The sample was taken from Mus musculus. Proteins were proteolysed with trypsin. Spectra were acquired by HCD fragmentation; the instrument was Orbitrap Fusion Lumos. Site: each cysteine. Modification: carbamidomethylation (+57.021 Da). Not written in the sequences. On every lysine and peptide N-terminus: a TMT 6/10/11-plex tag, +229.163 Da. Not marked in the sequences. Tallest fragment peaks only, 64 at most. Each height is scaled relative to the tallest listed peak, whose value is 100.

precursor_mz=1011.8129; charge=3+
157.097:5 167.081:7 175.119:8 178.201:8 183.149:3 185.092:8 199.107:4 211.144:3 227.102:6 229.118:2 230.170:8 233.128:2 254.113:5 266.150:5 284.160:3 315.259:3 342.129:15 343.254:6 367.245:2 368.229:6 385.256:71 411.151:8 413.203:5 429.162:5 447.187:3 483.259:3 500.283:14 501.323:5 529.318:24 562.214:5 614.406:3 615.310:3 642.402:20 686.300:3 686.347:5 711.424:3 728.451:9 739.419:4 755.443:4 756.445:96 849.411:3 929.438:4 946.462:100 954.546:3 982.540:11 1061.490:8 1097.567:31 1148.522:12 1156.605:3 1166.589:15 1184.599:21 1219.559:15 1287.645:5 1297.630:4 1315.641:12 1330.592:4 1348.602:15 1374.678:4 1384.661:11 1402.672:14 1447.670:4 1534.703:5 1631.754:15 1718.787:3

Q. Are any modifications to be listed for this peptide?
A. No, none to report.

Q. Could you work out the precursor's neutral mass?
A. Neutral mass: 3032.417 Da; formula: (m/z − 1.00728) × 3.

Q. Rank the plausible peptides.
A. IGELNPEDSMSPSVEASDPYADDPIR (confident, 99%)

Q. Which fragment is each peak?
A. {"157.097": "internal SP-CO", "167.081": "internal SP-H2O", "175.119": "y1", "183.149": "internal PI-CO", "185.092": "internal SP", "199.107": "internal PE-CO", "211.144": "internal PI", "227.102": "internal PE", "229.118": "internal VE", "230.170": "whole tag", "266.150": "internal PSV-H2O", "284.160": "internal PSV", "315.259": "a1", "342.129": "internal PED", "343.254": "b1", "367.245": "y3-H2O", "368.229": "y3-NH3", "385.256": "y3", "413.203": "internal PSVE", "429.162": "internal PEDS", "447.187": "internal DPYA", "483.259": "y4-NH3", "500.283": "y4", "501.323": "a3", "529.318": "b3", "562.214": "internal PYADD", "614.406": "a4", "615.310": "y5", "642.402": "b4", "686.347": "y6", "728.451": "a5", "739.419": "b5-NH3", "756.445": "b5", "849.411": "y7", "929.438": "y8-NH3", "946.462": "y8", "954.546": "a7", "982.540": "b7", "1061.490": "y9", "1097.567": "b8", "1148.522": "y10", "1156.605": "a9", "1166.589": "b9-H2O", "1184.599": "b9", "1219.559": "y11", "1287.645": "a10", "1297.630": "b10-H2O", "1315.641": "b10", "1330.592": "y12-H2O", "1348.602": "y12", "1374.678": "a11", "1384.661": "b11-H2O", "1402.672": "b11", "1447.670": "y13", "1534.703": "y14", "1631.754": "y15", "1718.787": "y16"}